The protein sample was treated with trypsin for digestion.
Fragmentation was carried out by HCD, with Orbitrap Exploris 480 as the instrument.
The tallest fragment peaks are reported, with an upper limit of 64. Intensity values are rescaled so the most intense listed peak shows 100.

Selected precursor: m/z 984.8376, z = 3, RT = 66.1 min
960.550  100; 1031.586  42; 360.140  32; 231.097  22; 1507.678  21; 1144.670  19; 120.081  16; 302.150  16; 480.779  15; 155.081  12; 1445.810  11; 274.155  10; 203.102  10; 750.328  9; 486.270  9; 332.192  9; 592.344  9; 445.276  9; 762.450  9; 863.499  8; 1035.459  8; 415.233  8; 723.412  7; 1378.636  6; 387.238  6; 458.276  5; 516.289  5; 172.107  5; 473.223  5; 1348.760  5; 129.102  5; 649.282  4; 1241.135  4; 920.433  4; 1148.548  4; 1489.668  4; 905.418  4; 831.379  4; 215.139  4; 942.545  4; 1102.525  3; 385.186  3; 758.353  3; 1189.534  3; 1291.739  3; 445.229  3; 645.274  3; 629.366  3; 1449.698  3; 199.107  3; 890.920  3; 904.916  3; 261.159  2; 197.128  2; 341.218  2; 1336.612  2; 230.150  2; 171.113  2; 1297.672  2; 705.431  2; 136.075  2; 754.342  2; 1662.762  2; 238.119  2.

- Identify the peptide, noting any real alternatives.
  TEEIN[Deamidated]GITKDFEEPGFLAPTGLFLGGAK (probable, 95%)

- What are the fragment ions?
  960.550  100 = y10; 1031.586  42 = y11; 360.140  32 = b3; 231.097  22 = b2; 1507.678  21 = b13; 1144.670  19 = y12; 120.081  16 = F immonium; 302.150  16 = PGF internal; 480.779  15 = y10(2+); 155.081  12 = PG internal; 1445.810  11 = y15; 274.155  10 = unknown; 203.102  10 = a2; 750.328  9 = unknown; 486.270  9 = PGFLA internal; 332.192  9 = y4; 592.344  9 = y6; 445.276  9 = y5; 762.450  9 = y8; 863.499  8 = y9; 1035.459  8 = unknown; 415.233  8 = PGFL internal; 723.412  7 = y15(2+); 1378.636  6 = b12; 387.238  6 = unknown; 458.276  5 = unknown; 516.289  5 = unknown; 172.107  5 = unknown; 473.223  5 = b4; 1348.760  5 = y14; 129.102  5 = y1-H2O; 649.282  4 = unknown; 1241.135  4 = unknown; 920.433  4 = unknown; 1148.548  4 = unknown; 1489.668  4 = b13-H2O; 905.418  4 = b16(2+) iso1; 831.379  4 = b15(2+); 215.139  4 = IT internal; 942.545  4 = y10-H2O; 1102.525  3 = b10; 385.186  3 = unknown; 758.353  3 = b7; 1189.534  3 = unknown; 1291.739  3 = y13; 445.229  3 = a4; 645.274  3 = b6; 629.366  3 = PTGLFL internal; 1449.698  3 = unknown; 199.107  3 = PT internal; 890.920  3 = unknown; 904.916  3 = b16(2+); 261.159  2 = FL internal; 197.128  2 = IT-H2O internal; 341.218  2 = unknown; 1336.612  2 = unknown; 230.150  2 = TK internal; 171.113  2 = GI internal; 1297.672  2 = unknown; 705.431  2 = y7; 136.075  2 = unknown; 754.342  2 = b13(2+); 1662.762  2 = unknown; 238.119  2 = unknown.

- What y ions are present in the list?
  y4, y5, y6, y7, y8, y9, y10, y11, y12, y13, y14 and y15.

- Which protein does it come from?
  Profilin (HID58_085342, A0ABQ7XPU9, Brassica napus), residues 508 to 535 (other genes whose proteins hold it: 5).